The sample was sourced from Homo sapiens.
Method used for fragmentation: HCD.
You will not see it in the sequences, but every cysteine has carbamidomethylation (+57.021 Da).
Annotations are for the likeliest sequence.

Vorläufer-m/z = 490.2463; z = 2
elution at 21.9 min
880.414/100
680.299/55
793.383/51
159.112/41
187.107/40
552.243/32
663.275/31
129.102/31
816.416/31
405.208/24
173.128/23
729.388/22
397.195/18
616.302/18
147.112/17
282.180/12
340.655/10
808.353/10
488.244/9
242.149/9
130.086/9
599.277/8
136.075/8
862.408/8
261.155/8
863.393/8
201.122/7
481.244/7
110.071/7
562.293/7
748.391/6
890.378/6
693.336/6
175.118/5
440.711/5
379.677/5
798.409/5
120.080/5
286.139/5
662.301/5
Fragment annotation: 880.41 [y8], 680.30 [y6], 793.38 [y7], 159.11 [a2], 187.11 [b2], 552.24 [y5], 663.28 [y6-NH3], 129.10 [y1-H2O], 816.42 [y8-CH4SO], 405.21 [y4], 173.13 [internal-SL-CO], 729.39 [y7-CH4SO], 397.20 [y7^2], 616.30 [y6-CH4SO], 147.11 [y1], 282.18 [b3-H2O], 340.66 [y6^2], 488.24 [y5-CH4SO], 242.15 [internal-LQ], 130.09 [y1-NH3], 862.41 [y8-H2O], 261.16 [y2], 863.39 [y8-NH3], 201.12 [internal-SL], 481.24 [prec-H2O^2], 440.71 [y8^2]
Best candidate: VSLQM[+15.9949]GSNK (prob. 99%)
Mods: oxidation on M5
Chemical formula: C39H70N12O15S
Share of listed intensity explained: 88%
Cleavages seen: 7 of 8
Source protein: Calponin-1 (CNN1, P51911)
Position in protein: 243-251
Organism: Homo sapiens
Measured neutral mass: 978.478 Da
Stretches of unproven order: G6-S7